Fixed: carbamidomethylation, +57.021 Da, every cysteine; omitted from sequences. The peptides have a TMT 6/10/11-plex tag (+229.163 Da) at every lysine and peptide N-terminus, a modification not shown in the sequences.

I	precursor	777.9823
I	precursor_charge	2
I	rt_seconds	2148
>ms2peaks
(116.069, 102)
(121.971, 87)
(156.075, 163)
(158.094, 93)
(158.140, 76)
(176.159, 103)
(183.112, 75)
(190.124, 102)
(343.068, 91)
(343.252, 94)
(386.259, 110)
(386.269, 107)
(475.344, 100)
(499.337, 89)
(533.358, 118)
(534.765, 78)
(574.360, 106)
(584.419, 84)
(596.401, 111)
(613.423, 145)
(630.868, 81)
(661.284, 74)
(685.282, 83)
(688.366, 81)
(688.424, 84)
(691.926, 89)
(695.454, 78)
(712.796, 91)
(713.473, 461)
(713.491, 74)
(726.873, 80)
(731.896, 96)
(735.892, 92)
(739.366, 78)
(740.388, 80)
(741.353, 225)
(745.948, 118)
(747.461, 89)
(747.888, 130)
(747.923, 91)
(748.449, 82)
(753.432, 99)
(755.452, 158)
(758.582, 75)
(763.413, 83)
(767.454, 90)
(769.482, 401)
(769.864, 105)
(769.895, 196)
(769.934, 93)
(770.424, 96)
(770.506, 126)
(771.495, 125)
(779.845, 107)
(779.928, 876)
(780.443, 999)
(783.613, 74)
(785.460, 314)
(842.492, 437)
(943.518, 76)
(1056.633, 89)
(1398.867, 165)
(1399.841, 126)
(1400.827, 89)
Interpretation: GVLLTGPPGTGK
Conf.: probable
Elemental formula: C65[13C]8H125N15[15N]2O19; Monoisotopic mass: 1553.9547 Da; Mass error: -3.0 ppm; Matched intensity: 24%; Bond coverage: 5 of 11; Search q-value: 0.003; From protein: AAA domain-containing protein (HaLaN_15889, A0A699ZJL3); Position in protein: 154-165; Neutral mass: 1553.950 Da; Order not shown by the fragments: G1-V2, L4-T5, P8-K12
Assigned peaks: {"713.473": "b5", "842.492": "y7", "769.482": "prec-NH3^2+", "785.460": "y6", "770.506": "b6", "386.259": "b2", "767.454": "y6-H2O", "499.337": "b3", "1056.633": "y9", "688.424": "y5", "695.454": "b5-H2O"}

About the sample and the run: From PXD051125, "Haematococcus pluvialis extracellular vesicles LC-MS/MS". The sample: organism: Haematococcus pluvialis; material: extracellular vesicles from culture medium; treatment: high light (350 µmol/m2/s) and sodium acetate (45 mM) stress; extract: exosome protein extraction kit, tryptic peptides; method: TMT labelling, HPLC fractionation, LC-MS/MS. The digesting enzyme was trypsin.